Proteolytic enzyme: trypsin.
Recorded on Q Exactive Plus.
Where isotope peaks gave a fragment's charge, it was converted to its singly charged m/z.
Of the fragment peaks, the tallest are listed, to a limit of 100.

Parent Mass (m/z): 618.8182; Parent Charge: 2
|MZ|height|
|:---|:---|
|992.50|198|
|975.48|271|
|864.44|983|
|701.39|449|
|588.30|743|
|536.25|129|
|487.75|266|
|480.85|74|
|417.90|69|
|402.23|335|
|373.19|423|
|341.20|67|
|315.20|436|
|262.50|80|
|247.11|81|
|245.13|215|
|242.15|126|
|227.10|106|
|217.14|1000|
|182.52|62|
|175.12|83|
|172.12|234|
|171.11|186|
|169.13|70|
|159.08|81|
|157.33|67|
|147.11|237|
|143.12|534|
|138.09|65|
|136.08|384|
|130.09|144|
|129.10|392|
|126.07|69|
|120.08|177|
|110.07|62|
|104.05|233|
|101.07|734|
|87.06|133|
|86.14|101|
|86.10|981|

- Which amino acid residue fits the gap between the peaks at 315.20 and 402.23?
  The difference is 87.03, which corresponds to serine (S), residue mass 87.03.

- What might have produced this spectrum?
  MLQYIGESPAK - 99%

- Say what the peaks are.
  m/z 217.14: a2
m/z 864.44: y8
m/z 86.10: imm(L/I)
m/z 588.30: y6
m/z 101.07: imm(Q)
m/z 143.12: int IG-28
m/z 701.39: y7
m/z 315.20: y3
m/z 373.19: b3
m/z 129.10: y1-18
m/z 136.08: imm(Y)
m/z 402.23: y4
m/z 975.48: y9-17
m/z 487.75: y9-18(2+)
m/z 147.11: y1
m/z 104.05: imm(M)
m/z 245.13: b2
m/z 992.50: y9
m/z 171.11: int IG
m/z 130.09: y1-17
m/z 536.25: b4
m/z 242.15: int LQ

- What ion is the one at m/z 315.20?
  The ion observed at m/z 315.20 is y3. It represents the last 3 residues (PAK), charge 1+.

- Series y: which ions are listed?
  y1, y3, y4, y6, y7, y8 and y9.